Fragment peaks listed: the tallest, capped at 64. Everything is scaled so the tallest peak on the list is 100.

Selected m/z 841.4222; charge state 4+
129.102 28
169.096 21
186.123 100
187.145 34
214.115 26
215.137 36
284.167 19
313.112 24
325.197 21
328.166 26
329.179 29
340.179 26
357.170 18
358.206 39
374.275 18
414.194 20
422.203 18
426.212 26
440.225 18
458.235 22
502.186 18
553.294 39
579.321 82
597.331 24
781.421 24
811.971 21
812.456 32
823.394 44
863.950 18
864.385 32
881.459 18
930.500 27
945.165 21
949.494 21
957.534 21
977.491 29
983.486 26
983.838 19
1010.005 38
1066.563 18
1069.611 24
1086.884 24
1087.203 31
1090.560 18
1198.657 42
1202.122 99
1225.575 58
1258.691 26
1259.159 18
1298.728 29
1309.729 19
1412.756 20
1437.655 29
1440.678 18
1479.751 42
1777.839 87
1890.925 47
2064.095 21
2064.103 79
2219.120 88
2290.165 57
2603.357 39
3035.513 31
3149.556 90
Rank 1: NVNSDTESILASLKIPSRPDISSDEDIQYR
How sure: 99%
Modifications: none; Chemical formula: C142H232N40O54; Theoretical neutral mass: 3361.6638 Da; Precursor error: -1.2 ppm; Explained intensity: 47%; Backbone bonds with an ion: 17 of 29; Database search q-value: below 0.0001
Fragment matches:
129.102 28 unknown
169.096 21 unknown
186.123 100 a2+
187.145 34 unknown
214.115 26 b2+
215.137 36 unknown
284.167 19 unknown
313.112 24 unknown
325.197 21 unknown
328.166 26 b3+
329.179 29 unknown
340.179 26 unknown
357.170 18 unknown
358.206 39 unknown
374.275 18 unknown
414.194 20 unknown
422.203 18 unknown
426.212 26 unknown
440.225 18 unknown
458.235 22 unknown
502.186 18 unknown
553.294 39 unknown
579.321 82 y4+
597.331 24 unknown
781.421 24 unknown
811.971 21 unknown
812.456 32 unknown
823.394 44 y6+
863.950 18 unknown
864.385 32 unknown
881.459 18 unknown
930.500 27 unknown
945.165 21 y25+++
949.494 21 unknown
957.534 21 unknown
977.491 29 unknown
983.486 26 y26+++
983.838 19 unknown
1010.005 38 y17++
1066.563 18 y18++
1069.611 24 unknown
1086.884 24 unknown
1087.203 31 unknown
1090.560 18 unknown
1198.657 42 unknown
1202.122 99 y21++
1225.575 58 y10+
1258.691 26 y22++
1259.159 18 unknown
1298.728 29 unknown
1309.729 19 unknown
1412.756 20 unknown
1437.655 29 y12+
1440.678 18 unknown
1479.751 42 unknown
1777.839 87 y15+
1890.925 47 y16+
2064.095 21 unknown
2064.103 79 unknown
2219.120 88 y19+
2290.165 57 y20+
2603.357 39 y23+
3035.513 31 y27+
3149.556 90 y28+

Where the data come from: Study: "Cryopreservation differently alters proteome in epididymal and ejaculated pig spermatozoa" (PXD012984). Material from Sus scrofa domesticus was analysed. Protein cleavage by trypsin. Instrument of acquisition: TripleTOF 5600.